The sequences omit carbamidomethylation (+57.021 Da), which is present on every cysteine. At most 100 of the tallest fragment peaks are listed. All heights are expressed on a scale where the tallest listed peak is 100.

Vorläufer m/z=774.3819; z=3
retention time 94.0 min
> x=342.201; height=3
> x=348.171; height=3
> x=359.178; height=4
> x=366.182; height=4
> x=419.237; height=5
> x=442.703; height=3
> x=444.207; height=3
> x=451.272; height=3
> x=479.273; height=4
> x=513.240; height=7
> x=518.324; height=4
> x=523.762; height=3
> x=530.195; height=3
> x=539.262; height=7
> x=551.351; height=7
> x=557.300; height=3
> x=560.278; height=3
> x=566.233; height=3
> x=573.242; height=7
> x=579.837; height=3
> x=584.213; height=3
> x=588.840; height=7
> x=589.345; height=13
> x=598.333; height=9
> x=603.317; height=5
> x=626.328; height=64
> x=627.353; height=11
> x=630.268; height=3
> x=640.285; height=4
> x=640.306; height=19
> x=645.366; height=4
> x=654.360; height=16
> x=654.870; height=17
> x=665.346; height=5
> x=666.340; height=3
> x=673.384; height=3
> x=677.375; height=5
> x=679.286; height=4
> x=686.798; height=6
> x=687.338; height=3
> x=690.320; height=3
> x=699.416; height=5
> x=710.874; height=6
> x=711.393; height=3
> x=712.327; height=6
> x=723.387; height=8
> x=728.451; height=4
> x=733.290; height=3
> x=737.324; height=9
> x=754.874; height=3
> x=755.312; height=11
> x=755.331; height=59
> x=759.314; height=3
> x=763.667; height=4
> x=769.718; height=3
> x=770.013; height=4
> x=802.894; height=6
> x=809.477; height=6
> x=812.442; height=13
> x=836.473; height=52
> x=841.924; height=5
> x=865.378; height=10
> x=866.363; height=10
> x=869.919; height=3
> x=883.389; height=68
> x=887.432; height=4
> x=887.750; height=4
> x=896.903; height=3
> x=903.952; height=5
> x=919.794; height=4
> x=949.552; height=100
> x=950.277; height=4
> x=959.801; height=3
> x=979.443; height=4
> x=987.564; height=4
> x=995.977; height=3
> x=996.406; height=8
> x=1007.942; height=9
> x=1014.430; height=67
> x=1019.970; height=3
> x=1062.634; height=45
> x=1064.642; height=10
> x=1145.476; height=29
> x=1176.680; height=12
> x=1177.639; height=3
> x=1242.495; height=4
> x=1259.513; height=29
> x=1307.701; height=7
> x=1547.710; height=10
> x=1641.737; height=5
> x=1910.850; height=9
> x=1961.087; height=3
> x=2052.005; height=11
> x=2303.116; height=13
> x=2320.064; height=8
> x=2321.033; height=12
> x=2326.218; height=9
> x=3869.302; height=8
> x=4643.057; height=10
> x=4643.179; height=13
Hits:
#1 IHDLFPILINMMQDTSNYR	0.99
PTMs: none
Formula: C103H161N27O30S2
Theoretical neutral mass: 2320.1344 Da
Matched intensity: 64%
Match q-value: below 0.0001
Neutral mass: 2320.124 Da
Order not fixed by the main ion series: I1-D3, L4-F5, S16-R19
Interpreted peaks:
  539.262 y(4)
  640.306 y(5)
  755.331 y(6)
  883.389 y(7)
  1014.430 y(8)
  1145.476 y(9)
  573.242 y(9)^2+
  1259.513 y(10)
  630.268 y(10)^2+
  686.798 y(11)^2+
  366.182 b(3)
  626.328 b(5)
  723.387 b(6)
  836.473 b(7)
  949.552 b(8)
  1062.634 b(9)
  1176.680 b(10)
  588.840 b(10)^2+
  1307.701 b(11)
  654.360 b(11)^2+
  737.324 y(6)-18
  865.378 y(7)-18
  866.363 y(7)-17
  996.406 y(8)-18
  1242.495 y(10)-17
  348.171 b(3)-18
  579.837 b(10)-18^2+
  645.366 b(11)-18^2+
  710.874 b(12)-18^2+
  598.333 a(5)
  359.178 INM internal

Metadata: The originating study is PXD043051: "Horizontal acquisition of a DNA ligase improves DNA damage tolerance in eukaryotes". Species sampled: Adineta vaga. Conditions of this sample: material: whole animal soluble protein extract. The enzyme used for digestion was trypsin. Mass spectrometer: timsTOF Pro.